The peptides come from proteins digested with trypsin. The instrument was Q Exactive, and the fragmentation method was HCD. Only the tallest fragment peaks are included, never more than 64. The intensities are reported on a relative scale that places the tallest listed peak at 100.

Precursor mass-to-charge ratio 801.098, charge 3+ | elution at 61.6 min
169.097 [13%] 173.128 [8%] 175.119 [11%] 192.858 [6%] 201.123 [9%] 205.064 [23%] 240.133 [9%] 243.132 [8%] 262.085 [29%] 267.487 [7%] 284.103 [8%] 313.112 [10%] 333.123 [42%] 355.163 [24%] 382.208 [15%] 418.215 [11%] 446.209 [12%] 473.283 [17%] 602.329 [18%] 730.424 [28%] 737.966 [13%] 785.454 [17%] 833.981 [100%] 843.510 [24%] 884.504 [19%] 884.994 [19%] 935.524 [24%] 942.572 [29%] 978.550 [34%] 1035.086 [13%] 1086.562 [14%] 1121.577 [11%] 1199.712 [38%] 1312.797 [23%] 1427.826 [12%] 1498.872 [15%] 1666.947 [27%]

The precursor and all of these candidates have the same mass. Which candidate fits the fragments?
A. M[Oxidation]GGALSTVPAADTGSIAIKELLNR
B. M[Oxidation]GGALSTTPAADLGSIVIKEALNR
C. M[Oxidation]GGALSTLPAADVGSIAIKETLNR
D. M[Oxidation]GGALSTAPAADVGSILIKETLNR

B (M[Oxidation]GGALSTTPAADLGSIVIKEALNR). Compare the matched b and y ions: 8 for A, 20 for B, 8 for C and 8 for D.

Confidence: 0.99
Fragment matches: {"int. PA": 169.10, "int. LS-CO": 173.13, "y1": 175.12, "int. LS": 201.12, "b2": 205.06, "int. PAA": 240.13, "b3": 262.09, "b4": 333.12, "int. PAAD": 355.16, "b5-CH4SO": 382.21, "a5": 418.22, "b5": 446.21, "y4": 473.28, "y5": 602.33, "y6": 730.42, "y15 2+": 785.45, "y16 2+": 833.98, "y7": 843.51, "y17 2+": 884.50, "y8": 942.57, "y19 2+": 978.55, "y20 2+": 1035.09, "y11": 1199.71, "y12": 1312.80, "y13": 1427.83, "y14": 1498.87, "y16": 1666.95}